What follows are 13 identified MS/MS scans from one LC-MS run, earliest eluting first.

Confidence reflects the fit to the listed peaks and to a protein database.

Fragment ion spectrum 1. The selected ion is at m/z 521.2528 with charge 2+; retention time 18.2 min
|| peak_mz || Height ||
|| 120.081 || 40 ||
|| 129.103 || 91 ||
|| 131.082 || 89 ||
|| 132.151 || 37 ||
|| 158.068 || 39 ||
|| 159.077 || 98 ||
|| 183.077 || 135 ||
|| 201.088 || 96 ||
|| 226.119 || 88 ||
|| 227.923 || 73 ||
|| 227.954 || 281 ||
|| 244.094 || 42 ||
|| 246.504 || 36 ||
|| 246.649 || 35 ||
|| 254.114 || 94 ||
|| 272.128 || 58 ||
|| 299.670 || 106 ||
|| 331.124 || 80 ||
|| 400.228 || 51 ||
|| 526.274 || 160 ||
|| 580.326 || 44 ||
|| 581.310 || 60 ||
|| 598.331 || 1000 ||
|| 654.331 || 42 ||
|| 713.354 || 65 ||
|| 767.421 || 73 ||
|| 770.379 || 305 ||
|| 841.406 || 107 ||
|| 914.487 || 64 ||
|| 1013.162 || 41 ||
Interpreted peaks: 598.331: y6; 770.379: y8; 183.077: b2-H2O; 841.406: y9; 299.670: y6 2+; 159.077: int. SA; 201.088: b2; 254.114: b3-H2O; 131.082: int. SA-CO; 226.119: int. AGP; 331.124: int. SAGD; 713.354: y7; 581.310: y6-NH3; 272.128: b3; 400.228: y4; 580.326: y6-H2O; 244.094: int. AGD
Rank 1: (+42.01)-ASAGDPTAGPR, probability 0.99

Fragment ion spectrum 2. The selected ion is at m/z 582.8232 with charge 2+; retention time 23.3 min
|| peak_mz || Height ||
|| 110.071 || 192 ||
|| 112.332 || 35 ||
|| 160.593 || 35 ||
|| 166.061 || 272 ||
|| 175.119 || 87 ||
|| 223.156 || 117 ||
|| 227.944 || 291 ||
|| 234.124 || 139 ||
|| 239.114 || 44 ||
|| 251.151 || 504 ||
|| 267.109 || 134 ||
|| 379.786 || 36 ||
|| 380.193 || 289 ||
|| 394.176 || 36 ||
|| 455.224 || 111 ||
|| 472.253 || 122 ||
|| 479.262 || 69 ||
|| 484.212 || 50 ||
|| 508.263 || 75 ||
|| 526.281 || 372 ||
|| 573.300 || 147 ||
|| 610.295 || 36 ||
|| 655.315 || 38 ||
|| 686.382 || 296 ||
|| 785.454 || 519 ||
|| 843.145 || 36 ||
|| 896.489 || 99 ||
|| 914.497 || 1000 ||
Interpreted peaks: 914.497: y8; 785.454: y7; 251.151: b2; 526.281: y9 2+; 686.382: y6; 380.193: b3; 110.071: Imm-H; 573.300: y5; 267.109: int. HE; 472.253: y4; 223.156: a2; 455.224: y4-NH3; 896.489: y8-H2O; 175.119: y1; 479.262: b4; 239.114: int. HE-CO
Rank 1: IHEVLTPAER, probability 0.99

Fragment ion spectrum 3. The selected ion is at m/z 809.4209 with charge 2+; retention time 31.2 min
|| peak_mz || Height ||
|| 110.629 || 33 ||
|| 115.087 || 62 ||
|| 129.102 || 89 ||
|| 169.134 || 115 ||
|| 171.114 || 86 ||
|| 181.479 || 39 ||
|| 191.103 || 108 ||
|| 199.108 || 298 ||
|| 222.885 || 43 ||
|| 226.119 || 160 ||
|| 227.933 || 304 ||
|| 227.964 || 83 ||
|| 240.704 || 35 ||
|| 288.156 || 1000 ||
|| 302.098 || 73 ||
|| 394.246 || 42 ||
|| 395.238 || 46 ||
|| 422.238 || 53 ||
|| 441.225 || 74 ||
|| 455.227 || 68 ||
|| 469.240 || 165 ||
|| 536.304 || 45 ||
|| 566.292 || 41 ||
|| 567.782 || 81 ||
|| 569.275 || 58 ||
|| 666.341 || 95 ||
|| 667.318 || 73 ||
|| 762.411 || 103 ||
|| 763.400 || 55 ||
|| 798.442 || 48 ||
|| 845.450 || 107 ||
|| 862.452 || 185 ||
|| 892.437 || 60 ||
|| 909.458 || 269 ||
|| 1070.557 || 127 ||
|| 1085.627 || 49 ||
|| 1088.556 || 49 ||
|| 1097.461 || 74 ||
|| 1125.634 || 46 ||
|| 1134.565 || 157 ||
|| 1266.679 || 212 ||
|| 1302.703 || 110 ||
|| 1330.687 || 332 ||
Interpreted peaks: 288.156: y3; 1330.687: b13; 199.108: int. PT; 909.458: b9; 1266.679: b13-CH4SO; 469.240: b5; 226.119: b3-NH3; 1134.565: b11; 1070.557: b11-CH4SO; 191.103: y2; 845.450: b9-CH4SO; 762.411: b8; 171.114: int. PT-CO; 567.782: b11 2+; 455.227: b9 2+; 892.437: b9-NH3; 569.275: int. PVM(+15.99)PQ; 422.238: int. PQPV; 566.292: b6
Rank 1: GGKPEPPVM(+15.99)PQPVPTA, probability 0.90

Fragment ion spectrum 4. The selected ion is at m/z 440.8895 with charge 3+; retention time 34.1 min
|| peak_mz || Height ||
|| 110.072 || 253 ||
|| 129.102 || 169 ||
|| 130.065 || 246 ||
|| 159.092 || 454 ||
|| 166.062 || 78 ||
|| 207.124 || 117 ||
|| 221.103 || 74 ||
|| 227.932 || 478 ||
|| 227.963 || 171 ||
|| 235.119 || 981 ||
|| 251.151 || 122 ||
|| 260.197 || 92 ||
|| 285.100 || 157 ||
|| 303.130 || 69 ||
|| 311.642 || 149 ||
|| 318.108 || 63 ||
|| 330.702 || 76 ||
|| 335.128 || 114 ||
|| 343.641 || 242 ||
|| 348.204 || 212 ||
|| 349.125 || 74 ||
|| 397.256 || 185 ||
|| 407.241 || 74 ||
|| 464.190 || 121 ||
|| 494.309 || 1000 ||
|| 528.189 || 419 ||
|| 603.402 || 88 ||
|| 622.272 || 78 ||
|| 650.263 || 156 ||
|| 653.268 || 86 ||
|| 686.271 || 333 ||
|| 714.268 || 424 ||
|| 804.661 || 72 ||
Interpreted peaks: 494.309: y4; 235.119: int. PH; 159.092: Imm-W; 714.268: b5; 528.189: b4; 686.271: a5; 110.072: Imm-H; 348.204: int. IPH; 397.256: y3; 129.102: y1-H2O; 285.100: b2; 251.151: int. HL; 464.190: b4-CH4SO; 207.124: int. PH-CO; 260.197: y2; 221.103: b2-CH4SO; 349.125: b5-NH3 2+
Rank 1: HM(+15.99)ENWIPHLK, probability 0.99

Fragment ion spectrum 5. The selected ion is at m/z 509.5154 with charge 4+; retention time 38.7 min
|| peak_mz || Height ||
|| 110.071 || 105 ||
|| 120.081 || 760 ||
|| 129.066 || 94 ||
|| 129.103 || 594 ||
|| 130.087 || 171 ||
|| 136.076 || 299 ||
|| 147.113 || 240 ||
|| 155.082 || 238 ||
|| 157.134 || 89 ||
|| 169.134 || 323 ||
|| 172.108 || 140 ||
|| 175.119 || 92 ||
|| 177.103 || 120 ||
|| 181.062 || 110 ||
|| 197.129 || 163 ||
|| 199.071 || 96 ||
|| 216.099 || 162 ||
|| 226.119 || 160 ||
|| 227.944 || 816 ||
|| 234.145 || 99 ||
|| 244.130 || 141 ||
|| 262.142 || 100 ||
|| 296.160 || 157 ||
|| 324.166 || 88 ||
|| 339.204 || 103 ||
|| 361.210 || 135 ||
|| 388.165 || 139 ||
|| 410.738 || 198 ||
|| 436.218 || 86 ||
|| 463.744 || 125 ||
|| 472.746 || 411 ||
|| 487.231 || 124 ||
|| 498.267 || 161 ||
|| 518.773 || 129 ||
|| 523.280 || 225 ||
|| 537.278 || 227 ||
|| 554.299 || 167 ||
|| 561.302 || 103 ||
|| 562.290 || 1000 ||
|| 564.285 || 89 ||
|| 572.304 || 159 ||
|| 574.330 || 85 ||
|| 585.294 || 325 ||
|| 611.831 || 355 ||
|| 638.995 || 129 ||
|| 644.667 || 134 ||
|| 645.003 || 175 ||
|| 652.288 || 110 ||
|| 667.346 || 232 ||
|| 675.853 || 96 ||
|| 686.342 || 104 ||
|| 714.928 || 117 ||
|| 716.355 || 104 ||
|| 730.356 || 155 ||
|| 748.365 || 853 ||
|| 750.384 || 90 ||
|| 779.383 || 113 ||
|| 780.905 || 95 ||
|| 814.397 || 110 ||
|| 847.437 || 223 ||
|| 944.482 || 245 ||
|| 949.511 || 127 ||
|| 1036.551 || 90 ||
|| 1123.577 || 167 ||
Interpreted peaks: 748.365: y6; 120.081: Imm-F; 129.103: y1-H2O; 472.746: b9 2+; 585.294: y5; 136.076: Imm-Y; 944.482: b9; 147.113: y1; 537.278: b10-H2O 2+; 847.437: y7; 130.087: y1-NH3; 498.267: y4; 296.160: b3-NH3; 730.356: y6-H2O; 244.130: y2-H2O; 172.108: a2; 388.165: int. YSH; 361.210: y3; 463.744: b9-H2O 2+; 487.231: int. VYSH; 110.071: Imm-H; 262.142: y2; 324.166: int. SHV
Rank 1: QALAM(+15.99)DKLGFPVYSHVDK, probability 0.90

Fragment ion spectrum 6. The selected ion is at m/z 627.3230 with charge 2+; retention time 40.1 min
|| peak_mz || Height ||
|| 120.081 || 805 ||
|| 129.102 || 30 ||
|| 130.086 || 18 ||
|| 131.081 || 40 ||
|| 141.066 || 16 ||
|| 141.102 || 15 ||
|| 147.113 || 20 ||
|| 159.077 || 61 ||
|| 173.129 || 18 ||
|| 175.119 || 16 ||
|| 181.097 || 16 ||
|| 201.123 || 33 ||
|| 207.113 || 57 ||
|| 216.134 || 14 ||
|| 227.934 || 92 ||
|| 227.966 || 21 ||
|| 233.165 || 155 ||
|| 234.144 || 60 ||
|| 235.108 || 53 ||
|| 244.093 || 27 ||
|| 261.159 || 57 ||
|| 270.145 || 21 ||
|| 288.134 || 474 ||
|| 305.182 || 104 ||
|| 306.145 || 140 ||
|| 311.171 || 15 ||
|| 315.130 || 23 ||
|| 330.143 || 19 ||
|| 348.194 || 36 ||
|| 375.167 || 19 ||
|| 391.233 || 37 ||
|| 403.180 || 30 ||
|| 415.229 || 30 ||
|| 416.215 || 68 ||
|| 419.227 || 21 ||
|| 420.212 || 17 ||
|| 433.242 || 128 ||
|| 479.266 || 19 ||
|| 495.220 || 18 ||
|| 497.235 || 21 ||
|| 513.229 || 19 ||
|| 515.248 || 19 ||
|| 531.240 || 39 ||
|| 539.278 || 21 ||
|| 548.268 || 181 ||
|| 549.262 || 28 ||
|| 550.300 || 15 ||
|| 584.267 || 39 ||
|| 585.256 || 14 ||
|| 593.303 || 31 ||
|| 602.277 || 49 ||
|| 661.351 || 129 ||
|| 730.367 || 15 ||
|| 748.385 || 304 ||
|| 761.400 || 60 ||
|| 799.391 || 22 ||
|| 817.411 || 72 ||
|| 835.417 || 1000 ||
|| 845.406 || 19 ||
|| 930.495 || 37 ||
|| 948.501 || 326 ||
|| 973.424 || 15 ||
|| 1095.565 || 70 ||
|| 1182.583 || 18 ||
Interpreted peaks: 835.417: y8; 120.081: Imm-F; 288.134: b3-H2O; 948.501: y9; 748.385: y7; 548.268: y5; 233.165: int. FL-CO; 306.145: b3; 661.351: y6; 433.242: y4; 305.182: y3; 817.411: y8-H2O; 1095.565: y10; 416.215: y4-NH3; 159.077: b2; 234.144: y2; 261.159: int. FL; 207.113: int. SF-CO; 235.108: int. SF; 131.081: a2; 531.240: y5-NH3; 930.495: y9-H2O; 391.233: a4; 348.194: int. SFL; 201.123: int. LS; 403.180: int. SSID; 415.229: y4-H2O; 129.102: y1-H2O; 244.093: int. DQ; 315.130: int. DQA; 419.227: b4; 539.278: y10-H2O 2+; 147.113: y1; 173.129: int. LS-CO; 130.086: y1-NH3; 141.066: b2-H2O; 730.367: y7-H2O; 216.134: y2-H2O
Rank 1: ASFLSSIDQASK, probability 0.99

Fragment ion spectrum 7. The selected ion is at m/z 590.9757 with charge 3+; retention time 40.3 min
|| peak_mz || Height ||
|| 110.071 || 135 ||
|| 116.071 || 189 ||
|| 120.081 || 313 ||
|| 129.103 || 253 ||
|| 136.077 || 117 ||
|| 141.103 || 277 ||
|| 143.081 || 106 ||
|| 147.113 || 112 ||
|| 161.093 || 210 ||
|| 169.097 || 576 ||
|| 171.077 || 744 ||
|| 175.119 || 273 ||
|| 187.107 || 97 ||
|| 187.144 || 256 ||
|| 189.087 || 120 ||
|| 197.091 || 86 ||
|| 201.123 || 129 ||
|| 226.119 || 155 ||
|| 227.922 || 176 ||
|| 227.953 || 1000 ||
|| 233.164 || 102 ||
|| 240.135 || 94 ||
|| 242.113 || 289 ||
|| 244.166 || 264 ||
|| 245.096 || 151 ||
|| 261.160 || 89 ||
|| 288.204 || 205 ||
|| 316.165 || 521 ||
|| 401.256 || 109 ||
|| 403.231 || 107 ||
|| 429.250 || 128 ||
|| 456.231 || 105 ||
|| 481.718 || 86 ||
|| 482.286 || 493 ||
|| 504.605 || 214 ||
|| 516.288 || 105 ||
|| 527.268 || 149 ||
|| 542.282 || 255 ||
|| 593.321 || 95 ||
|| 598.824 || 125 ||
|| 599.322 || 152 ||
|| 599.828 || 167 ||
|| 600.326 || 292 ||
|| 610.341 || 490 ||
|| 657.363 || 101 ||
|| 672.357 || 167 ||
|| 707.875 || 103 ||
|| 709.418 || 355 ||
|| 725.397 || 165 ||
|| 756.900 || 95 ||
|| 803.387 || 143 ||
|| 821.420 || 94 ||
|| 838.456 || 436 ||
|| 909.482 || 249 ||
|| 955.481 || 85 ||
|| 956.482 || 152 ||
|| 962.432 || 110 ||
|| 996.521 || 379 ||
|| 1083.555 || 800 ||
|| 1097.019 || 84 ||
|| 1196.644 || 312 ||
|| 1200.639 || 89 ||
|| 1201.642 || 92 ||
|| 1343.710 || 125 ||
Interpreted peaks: 1083.555: y10; 171.077: b2-H2O; 169.097: int. AP; 316.165: int. PAF; 482.286: y4; 610.341: y5; 838.456: y7; 996.521: y9; 709.418: y6; 120.081: Imm-F; 1196.644: y11; 242.113: b3-H2O; 141.103: int. AP-CO; 175.119: y1; 542.282: y10 2+; 909.482: y8; 504.605: y14 3+; 161.093: a2; 288.204: y2; 672.357: y12 2+; 599.828: y11 2+ 2nd isotope; 599.322: y11 2+ isotope; 110.071: Imm-H; 201.123: int. LS; 429.250: int. PAFL; 598.824: y11 2+; 1343.710: y12; 189.087: b2; 707.875: y13 2+; 233.164: int. FL-CO; 593.321: y5-NH3; 821.420: y7-NH3; 240.135: int. APA; 261.160: int. FL
Rank 1: STAPAFLSSAEVQGHLR, probability 0.99

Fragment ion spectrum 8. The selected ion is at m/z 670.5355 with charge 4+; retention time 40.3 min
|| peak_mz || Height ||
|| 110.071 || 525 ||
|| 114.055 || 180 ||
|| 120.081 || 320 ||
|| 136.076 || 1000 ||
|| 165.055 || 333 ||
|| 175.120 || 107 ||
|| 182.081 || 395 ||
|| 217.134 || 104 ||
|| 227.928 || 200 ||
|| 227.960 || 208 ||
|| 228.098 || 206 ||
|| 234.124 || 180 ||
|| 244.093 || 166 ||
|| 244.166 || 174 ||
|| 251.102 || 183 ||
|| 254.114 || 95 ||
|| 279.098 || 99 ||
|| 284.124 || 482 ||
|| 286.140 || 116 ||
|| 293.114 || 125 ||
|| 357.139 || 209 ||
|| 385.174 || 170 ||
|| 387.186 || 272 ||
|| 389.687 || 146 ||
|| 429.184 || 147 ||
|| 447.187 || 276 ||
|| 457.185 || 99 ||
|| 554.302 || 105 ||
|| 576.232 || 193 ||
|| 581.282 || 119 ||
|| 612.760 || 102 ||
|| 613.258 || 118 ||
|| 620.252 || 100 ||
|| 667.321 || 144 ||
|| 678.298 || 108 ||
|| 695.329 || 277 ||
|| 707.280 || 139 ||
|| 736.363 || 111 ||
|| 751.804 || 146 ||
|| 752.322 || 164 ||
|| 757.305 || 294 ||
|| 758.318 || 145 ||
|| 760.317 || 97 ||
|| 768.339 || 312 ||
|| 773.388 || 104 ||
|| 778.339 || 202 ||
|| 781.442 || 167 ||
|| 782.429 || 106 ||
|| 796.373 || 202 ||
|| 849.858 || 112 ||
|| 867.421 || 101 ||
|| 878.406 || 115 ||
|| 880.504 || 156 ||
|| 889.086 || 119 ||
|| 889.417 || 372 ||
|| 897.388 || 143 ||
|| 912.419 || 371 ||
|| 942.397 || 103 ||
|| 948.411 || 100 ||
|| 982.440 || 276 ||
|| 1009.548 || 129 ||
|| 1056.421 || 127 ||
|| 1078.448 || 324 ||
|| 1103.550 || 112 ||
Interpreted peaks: 136.076: Imm-Y; 110.071: Imm-H; 182.081: y1; 1078.448: y9; 120.081: Imm-F; 757.305: y6; 695.329: b5; 447.187: int. PFSD; 982.440: b8; 796.373: b6; 576.232: int. PFSDE; 234.124: a2; 389.687: b6-H2O 2+; 293.114: y2-H2O; 581.282: b4; 849.858: b14 2+; 678.298: b5-NH3; 867.421: b7; 457.185: int. FDGH
Rank 1: NFRYNTADYFDGHPSHPFSDEY, probability 0.90

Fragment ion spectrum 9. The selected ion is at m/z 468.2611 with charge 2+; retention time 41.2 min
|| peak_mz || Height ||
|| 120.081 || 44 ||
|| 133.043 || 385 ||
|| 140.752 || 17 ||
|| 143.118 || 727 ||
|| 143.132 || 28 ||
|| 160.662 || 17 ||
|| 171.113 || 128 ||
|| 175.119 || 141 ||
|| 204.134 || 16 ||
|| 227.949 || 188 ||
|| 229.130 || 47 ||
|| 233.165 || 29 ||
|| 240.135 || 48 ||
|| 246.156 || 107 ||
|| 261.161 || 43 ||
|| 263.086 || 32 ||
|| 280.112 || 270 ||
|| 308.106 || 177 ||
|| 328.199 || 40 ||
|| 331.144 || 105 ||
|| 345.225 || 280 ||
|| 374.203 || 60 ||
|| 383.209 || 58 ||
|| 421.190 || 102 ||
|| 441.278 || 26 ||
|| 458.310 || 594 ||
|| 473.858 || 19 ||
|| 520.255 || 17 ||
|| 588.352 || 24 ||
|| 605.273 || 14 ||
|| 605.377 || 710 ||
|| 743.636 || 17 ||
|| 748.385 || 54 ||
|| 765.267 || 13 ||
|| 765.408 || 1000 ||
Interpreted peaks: 765.408: y6; 143.118: a2; 605.377: y5; 458.310: y4; 133.043: Imm-C(cam); 345.225: y3; 280.112: int. C(+57.02)F-CO; 308.106: int. C(+57.02)F; 175.119: y1; 171.113: b2; 246.156: y2; 331.144: b3; 421.190: int. IC(+57.02)F; 383.209: y6 2+; 748.385: y6-NH3; 229.130: y2-NH3; 120.081: Imm-F; 261.161: int. FI; 328.199: y3-NH3; 233.165: int. FI-CO; 441.278: y4-NH3; 588.352: y5-NH3; 520.255: int. C(+57.02)FIV
Rank 1: GIC(+57.02)FIVAR, probability 0.99

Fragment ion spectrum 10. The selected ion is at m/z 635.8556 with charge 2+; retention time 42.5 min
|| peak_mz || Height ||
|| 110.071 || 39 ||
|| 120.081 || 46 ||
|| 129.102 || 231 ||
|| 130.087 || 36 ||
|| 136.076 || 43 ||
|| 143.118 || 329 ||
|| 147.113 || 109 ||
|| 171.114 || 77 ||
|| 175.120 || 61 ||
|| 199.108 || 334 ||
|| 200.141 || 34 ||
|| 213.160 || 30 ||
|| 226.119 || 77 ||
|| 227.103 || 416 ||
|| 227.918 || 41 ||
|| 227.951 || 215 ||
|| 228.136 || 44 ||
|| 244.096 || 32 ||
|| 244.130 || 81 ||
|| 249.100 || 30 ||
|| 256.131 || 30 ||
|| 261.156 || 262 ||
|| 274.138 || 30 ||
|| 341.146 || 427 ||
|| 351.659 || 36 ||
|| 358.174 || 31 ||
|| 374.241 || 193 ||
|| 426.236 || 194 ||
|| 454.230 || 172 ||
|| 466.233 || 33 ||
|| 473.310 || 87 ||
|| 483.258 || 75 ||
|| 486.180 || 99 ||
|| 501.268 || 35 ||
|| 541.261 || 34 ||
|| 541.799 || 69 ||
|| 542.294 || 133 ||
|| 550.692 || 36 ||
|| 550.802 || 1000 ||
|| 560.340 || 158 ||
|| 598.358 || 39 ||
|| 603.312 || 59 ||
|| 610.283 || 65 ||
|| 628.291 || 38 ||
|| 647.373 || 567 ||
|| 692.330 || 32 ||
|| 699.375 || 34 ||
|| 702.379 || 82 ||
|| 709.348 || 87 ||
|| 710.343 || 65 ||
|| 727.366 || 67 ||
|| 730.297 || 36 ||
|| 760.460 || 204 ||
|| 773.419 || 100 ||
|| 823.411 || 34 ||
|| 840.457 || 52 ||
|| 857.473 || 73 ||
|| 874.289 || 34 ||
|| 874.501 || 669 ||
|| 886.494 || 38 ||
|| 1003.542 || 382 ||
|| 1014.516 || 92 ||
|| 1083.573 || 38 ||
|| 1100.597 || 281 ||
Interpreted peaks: 550.802: y10 2+; 874.501: y8; 647.373: y6; 341.146: int. PEN; 227.103: int. PE; 1003.542: y9; 199.108: int. PE-CO; 143.118: a2; 1100.597: y10; 261.156: y2; 129.102: y1-H2O; 760.460: y7; 374.241: y3; 454.230: int. LPEN; 560.340: y5; 542.294: y10-NH3 2+; 147.113: y1; 473.310: y4; 244.130: y2-NH3; 171.114: b2; 857.473: y8-NH3; 541.799: y10-H2O 2+; 228.136: int. NI; 1083.573: y10-NH3; 628.291: int. PENISS; 130.087: y1-NH3; 200.141: int. NI-CO; 541.261: int. PENIS; 244.096: int. EN; 256.131: int. SSV-H2O; 274.138: int. SSV; 213.160: int. VL
Rank 1: GLPENISSVLNK, probability 0.99
Likely also present: HSM(+15.99)NPFC(+57.02)EIAVEEAVR (3+), giving 175.120: y1; 486.180: b4; 603.312: y5; 702.379: y6; 730.297: b6; 773.419: y7

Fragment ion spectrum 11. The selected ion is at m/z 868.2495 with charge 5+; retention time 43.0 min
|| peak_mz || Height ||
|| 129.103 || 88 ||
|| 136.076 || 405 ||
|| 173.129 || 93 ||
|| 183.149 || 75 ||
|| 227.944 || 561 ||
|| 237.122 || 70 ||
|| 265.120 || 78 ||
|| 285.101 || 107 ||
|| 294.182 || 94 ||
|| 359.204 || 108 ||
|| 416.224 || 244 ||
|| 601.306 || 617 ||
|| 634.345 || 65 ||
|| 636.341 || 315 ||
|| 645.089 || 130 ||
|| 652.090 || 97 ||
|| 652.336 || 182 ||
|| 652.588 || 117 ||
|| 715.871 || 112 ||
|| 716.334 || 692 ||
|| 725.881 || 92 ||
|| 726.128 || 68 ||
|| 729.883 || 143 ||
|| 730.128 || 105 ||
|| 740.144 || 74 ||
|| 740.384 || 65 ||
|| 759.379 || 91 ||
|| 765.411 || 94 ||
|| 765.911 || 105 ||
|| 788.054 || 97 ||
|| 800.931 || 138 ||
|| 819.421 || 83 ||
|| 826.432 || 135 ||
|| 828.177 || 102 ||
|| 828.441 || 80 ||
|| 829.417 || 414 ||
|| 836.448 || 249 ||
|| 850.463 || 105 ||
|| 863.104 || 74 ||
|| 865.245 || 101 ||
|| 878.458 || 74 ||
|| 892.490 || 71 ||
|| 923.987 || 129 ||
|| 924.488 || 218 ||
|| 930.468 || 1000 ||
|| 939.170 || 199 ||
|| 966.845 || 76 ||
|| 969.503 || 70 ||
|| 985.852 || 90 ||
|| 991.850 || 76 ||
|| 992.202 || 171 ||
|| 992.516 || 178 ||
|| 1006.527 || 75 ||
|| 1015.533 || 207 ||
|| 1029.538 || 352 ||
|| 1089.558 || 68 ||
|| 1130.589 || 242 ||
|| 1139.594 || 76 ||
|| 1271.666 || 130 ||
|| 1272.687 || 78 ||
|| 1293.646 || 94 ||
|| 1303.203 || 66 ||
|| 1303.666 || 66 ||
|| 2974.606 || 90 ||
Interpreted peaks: 930.468: y9; 716.334: y7; 601.306: y6; 829.417: y8; 136.076: Imm-Y; 1029.538: y10; 416.224: y4; 1130.589: y11; 924.488: b16 2+ isotope; 1015.533: b28 3+; 939.170: b25 3+; 800.931: b14 2+; 826.432: b22 3+; 923.987: b16 2+; 715.871: b12 2+; 359.204: y3; 285.101: b2; 765.911: b13 2+ isotope; 850.463: b15 2+; 1293.646: y12; 765.411: b13 2+; 265.120: int. YT; 1139.594: b10; 991.850: b27 3+; 237.122: int. YT-CO; 1089.558: b19 2+; 634.345: b11 2+
Rank 1: M(+15.99)HKVLQESGLKYVAVM(+15.99)PPHIGEQPLTGAYTVTLDGQGPSR, probability 0.99

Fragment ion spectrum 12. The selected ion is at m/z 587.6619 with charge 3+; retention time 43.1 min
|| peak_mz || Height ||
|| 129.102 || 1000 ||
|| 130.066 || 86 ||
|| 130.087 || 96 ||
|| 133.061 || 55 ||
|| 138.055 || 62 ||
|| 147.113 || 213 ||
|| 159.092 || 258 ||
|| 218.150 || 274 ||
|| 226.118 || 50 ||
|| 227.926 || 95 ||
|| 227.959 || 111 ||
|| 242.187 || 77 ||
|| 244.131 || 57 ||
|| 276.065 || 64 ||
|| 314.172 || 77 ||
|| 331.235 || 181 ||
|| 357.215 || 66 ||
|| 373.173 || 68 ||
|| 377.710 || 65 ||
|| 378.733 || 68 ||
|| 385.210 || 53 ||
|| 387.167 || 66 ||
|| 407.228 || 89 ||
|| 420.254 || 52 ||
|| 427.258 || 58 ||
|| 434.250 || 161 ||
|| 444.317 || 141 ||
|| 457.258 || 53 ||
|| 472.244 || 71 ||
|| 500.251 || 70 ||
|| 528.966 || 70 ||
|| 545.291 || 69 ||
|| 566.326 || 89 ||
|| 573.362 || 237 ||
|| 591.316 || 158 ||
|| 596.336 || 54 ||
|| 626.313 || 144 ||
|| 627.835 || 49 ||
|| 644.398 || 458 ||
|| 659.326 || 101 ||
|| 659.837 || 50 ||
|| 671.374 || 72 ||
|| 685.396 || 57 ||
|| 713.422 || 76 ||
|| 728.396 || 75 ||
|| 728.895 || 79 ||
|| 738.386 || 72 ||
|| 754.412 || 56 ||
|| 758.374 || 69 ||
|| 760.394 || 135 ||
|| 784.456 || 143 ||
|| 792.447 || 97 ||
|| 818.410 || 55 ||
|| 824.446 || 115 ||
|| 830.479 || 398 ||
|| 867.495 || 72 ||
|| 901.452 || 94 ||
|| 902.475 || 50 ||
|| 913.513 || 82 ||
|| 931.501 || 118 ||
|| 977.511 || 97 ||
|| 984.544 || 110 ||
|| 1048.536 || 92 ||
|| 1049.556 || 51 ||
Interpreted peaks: 129.102: y1-H2O; 644.398: y6; 830.479: y7; 218.150: y2; 159.092: Imm-W; 573.362: y5; 147.113: y1; 331.235: y3; 784.456: b7; 444.317: y4; 760.394: y13 2+; 931.501: b8; 824.446: y14 2+; 659.326: b11 2+; 792.447: y14-CH4SO 2+; 977.511: y8; 130.087: y1-NH3; 1048.536: y9; 566.326: precursor-CH4SO 3+; 407.228: y7-NH3 2+; 913.513: y8-CH4SO; 728.895: y13-CH4SO 2+ isotope; 242.187: b2; 314.172: int. AEI; 713.422: b6; 728.396: y13-CH4SO 2+; 867.495: b8-CH4SO; 472.244: int. DKEV; 500.251: int. WAEI; 373.173: int. DKE; 357.215: b3; 387.167: int. WAE; 427.258: int. AEIL; 244.131: int. KD; 596.336: b5-H2O
Rank 1: LKDKEVAM(+15.99)WAEILAK, probability 0.99

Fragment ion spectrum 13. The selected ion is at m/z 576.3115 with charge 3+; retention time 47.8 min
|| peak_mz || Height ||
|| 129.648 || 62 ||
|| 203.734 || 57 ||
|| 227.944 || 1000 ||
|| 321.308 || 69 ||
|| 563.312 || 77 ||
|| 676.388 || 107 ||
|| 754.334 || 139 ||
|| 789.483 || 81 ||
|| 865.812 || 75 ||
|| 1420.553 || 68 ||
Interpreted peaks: 754.334: b8; 676.388: y6; 789.483: y7; 563.312: y5
Rank 1: SGGLGHMNIALLSDLTK, probability 0.90

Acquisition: Organisms in this study: Mus musculus and Heterocephalus glaber. Sample conditions: extract: in-gel tryptic digest. The enzyme used for digestion was trypsin. For these measurements the instrument was Orbitrap Exploris 480 and fragmentation was done by HCD.